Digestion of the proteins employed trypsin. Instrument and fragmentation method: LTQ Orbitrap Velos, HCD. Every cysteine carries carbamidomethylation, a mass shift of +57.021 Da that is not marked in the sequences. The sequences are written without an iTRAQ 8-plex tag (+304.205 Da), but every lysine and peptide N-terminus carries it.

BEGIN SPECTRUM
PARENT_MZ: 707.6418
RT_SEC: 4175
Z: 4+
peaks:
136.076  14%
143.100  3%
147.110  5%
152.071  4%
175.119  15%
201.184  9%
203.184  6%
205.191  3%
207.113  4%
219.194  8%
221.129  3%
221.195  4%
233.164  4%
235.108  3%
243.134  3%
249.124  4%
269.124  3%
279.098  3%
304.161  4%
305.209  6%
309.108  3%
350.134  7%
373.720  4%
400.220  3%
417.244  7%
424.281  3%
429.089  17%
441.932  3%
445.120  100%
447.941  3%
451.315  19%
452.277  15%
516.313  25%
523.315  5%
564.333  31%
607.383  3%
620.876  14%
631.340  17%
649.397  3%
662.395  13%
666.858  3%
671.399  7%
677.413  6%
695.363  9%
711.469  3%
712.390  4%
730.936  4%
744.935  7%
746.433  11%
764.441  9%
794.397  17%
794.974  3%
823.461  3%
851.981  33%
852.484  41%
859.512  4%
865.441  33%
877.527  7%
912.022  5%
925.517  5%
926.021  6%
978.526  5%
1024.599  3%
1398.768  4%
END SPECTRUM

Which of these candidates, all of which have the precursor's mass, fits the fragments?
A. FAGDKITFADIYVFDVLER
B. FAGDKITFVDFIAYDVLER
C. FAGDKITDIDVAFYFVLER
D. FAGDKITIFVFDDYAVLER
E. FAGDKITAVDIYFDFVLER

Candidate B. Matched b and y ions stand at 13 for A, 17 for B, 11 for C, 12 for D and 11 for E.

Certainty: 0.99
Peak identities:
175.12 y1
304.16 y2
417.24 y3
516.31 y4
631.34 y5
794.40 y6
865.44 y7
978.53 y8
452.28 b1
523.32 b2
695.36 b4
564.33 b5^2
620.88 b6^2
671.40 b7^2
744.94 b8^2
851.98 b10^2
925.52 b11^2
400.22 y3-17
662.40 b7-18^2
424.28 a1
207.11 AY-28 internal
221.13 TF-28 internal
235.11 AY internal
243.13 LE internal
249.12 TF internal
279.10 YD internal
350.13 AYD internal
136.08 imm Y
305.21 intact tag
852.48 b10^2 M+1
926.02 b11^2 M+1